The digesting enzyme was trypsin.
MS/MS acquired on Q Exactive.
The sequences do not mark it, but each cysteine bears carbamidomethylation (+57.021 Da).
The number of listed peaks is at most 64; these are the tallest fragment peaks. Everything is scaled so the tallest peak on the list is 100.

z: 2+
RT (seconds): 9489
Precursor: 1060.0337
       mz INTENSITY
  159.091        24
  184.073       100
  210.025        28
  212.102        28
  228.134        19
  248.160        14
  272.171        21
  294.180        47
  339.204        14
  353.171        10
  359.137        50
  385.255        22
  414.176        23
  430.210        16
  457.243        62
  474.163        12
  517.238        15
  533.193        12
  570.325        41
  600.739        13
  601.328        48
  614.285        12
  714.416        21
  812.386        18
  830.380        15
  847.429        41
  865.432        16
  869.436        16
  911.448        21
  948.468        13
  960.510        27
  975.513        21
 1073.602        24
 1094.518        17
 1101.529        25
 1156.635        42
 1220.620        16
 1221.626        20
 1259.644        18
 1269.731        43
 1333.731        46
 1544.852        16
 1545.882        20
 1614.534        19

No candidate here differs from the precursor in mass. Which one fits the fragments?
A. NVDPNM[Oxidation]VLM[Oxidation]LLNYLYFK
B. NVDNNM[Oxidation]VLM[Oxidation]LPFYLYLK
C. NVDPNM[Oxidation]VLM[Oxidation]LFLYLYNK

Which one? A, NVDPNM[Oxidation]VLM[Oxidation]LLNYLYFK. Matched b and y ions: 8 for A, 0 for B and 5 for C.

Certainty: very high
Explained peaks: y3 at 457.24; int. PNM[Oxidation] at 359.14; y2 at 294.18; y10 at 1333.73; y9-CH4SO at 1156.64; y4 at 570.33; y6 at 847.43; y7 at 960.51; y8 at 1073.60; y9 isotope at 1221.63; y9 at 1220.62; int. DPNM[Oxidation] at 474.16